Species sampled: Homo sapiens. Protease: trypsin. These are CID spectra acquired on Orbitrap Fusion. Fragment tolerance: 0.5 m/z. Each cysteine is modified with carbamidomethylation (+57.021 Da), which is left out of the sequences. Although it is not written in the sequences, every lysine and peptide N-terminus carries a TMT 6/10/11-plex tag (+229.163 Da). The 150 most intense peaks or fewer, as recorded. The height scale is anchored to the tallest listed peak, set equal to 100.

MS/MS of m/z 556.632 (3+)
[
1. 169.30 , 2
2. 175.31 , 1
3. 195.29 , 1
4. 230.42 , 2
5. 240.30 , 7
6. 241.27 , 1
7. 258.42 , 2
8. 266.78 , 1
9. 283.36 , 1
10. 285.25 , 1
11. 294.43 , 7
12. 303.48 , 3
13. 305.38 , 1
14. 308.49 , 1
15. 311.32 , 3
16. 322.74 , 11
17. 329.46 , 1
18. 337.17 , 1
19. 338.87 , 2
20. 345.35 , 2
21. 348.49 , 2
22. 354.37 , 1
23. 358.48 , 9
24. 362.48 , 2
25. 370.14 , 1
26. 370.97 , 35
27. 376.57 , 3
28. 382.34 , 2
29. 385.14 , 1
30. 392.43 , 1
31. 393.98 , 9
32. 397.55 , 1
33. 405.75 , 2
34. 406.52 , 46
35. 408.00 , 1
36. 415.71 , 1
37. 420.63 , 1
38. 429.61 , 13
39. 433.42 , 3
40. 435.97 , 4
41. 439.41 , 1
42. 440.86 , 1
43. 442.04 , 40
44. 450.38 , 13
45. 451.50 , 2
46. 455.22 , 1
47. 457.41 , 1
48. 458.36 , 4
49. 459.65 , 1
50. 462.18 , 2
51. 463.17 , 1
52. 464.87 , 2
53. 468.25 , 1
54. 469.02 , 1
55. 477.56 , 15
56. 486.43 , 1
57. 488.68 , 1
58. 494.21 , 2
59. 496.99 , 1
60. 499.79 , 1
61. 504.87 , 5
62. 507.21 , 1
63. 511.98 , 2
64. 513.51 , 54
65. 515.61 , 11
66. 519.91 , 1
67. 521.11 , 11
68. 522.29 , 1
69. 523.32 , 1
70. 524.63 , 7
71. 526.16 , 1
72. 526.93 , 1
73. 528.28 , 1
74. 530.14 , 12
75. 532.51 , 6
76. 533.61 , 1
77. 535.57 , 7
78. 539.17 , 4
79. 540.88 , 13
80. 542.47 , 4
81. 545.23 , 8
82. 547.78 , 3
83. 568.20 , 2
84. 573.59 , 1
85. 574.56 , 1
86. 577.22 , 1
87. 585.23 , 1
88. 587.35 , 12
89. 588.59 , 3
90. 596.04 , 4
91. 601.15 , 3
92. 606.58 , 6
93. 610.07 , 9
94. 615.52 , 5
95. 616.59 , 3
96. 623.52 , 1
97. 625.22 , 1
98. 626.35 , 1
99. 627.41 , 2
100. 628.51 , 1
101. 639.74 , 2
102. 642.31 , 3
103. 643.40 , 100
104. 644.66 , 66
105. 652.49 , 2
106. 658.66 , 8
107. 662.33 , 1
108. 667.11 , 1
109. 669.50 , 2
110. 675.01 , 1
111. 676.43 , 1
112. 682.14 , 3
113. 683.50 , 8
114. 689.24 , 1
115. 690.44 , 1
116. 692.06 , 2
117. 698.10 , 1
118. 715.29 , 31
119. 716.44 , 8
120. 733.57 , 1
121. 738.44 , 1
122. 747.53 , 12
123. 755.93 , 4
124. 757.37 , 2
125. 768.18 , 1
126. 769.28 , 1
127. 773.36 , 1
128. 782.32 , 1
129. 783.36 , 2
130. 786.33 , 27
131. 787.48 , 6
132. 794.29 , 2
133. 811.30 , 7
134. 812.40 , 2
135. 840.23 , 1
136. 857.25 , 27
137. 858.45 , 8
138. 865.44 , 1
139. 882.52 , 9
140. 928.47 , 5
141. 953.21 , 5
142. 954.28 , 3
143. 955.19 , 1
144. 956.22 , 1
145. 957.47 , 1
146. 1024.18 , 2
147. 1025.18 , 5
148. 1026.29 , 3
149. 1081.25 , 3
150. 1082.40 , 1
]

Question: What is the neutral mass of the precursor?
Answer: Subtract 1.00728 from the m/z and multiply the result by 3: 1666.874 Da.

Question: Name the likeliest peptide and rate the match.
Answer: DLGQPAAAAGHFQR
Confidence: very strong
Other contenders: none

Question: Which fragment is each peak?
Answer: 358.48 y6 2+, 370.97 b5 2+, 393.98 y7 2+, 406.52 b6 2+, 429.61 y8 2+, 442.04 b7 2+ or y13 3+, 450.38 y3, 451.50 y3 M+1, 458.36 b2, 477.56 b8 2+, 513.51 y10 2+, 587.35 y4, 610.07 b11 2+, 643.40 b4, 644.66 y5, 683.50 b12 2+, 715.29 y6, 716.44 y6 M+1, 747.53 b13 2+, 786.33 y7, 787.48 y7 M+1, 857.25 y8, 858.45 y8 M+1, 882.52 b7, 928.47 y9

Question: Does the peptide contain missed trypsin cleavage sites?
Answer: No missed sites.

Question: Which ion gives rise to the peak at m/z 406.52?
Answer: Identity of m/z 406.52: b6 2+ - the first 6 residues (DLGQPA), charge 2+.

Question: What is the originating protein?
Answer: 40-kDa huntingtin-associated protein (F8A1, P23610), residues 154 to 167.

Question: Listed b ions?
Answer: b2, b4, b5, b6, b7, b8, b11, b12 and b13.